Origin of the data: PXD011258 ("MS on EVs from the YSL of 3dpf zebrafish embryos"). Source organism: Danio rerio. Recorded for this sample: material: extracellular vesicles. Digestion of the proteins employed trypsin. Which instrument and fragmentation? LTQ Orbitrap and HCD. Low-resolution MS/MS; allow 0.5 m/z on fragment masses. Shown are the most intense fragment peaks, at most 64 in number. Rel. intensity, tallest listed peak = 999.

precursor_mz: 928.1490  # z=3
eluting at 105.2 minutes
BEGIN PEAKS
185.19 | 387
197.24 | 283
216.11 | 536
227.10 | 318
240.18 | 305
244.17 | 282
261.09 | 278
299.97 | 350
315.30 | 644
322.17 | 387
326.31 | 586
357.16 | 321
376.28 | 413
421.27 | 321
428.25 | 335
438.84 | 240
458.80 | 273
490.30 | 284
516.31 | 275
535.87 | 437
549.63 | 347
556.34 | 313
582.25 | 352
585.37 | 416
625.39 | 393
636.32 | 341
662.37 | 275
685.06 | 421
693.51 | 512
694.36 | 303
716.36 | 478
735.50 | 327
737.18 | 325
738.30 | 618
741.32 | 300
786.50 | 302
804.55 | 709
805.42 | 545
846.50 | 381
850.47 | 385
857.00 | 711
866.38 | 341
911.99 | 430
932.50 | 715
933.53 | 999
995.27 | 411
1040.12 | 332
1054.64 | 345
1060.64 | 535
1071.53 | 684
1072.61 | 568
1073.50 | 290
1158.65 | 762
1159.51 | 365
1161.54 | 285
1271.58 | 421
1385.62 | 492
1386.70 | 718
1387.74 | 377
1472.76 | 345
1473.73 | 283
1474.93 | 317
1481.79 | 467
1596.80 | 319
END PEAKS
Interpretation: [+57.0215]-SAVIQC[+57.0215]INQPAASPEVQQAAIQVFR [70%]
Observed mass: 2781.425 Da
Identified fragments:
BEGIN PEAKS
185.19 | 387 ?
197.24 | 283 ?
216.11 | 536 b2
227.10 | 318 ?
240.18 | 305 ?
244.17 | 282 ?
261.09 | 278 ?
299.97 | 350 ?
315.30 | 644 b3
322.17 | 387 y2
326.31 | 586 ?
357.16 | 321 ?
376.28 | 413 ?
421.27 | 321 y3
428.25 | 335 b4
438.84 | 240 ?
458.80 | 273 ?
490.30 | 284 ?
516.31 | 275 ?
535.87 | 437 ?
549.63 | 347 ?
556.34 | 313 b5
582.25 | 352 ?
585.37 | 416 ?
625.39 | 393 ?
636.32 | 341 ?
662.37 | 275 y5
685.06 | 421 ?
693.51 | 512 y12^2
694.36 | 303 ?
716.36 | 478 b6
735.50 | 327 ?
737.18 | 325 y13^2
738.30 | 618 ?
741.32 | 300 ?
786.50 | 302 y7-H2O
804.55 | 709 y7
805.42 | 545 ?
846.50 | 381 ?
850.47 | 385 ?
857.00 | 711 ?
866.38 | 341 ?
911.99 | 430 ?
932.50 | 715 y8
933.53 | 999 ?
995.27 | 411 ?
1040.12 | 332 ?
1054.64 | 345 ?
1060.64 | 535 y9
1071.53 | 684 b9
1072.61 | 568 b9 13C
1073.50 | 290 ?
1158.65 | 762 ?
1159.51 | 365 ?
1161.54 | 285 ?
1271.58 | 421 ?
1385.62 | 492 y12
1386.70 | 718 ?
1387.74 | 377 ?
1472.76 | 345 y13
1473.73 | 283 y13 13C
1474.93 | 317 ?
1481.79 | 467 ?
1596.80 | 319 ?
END PEAKS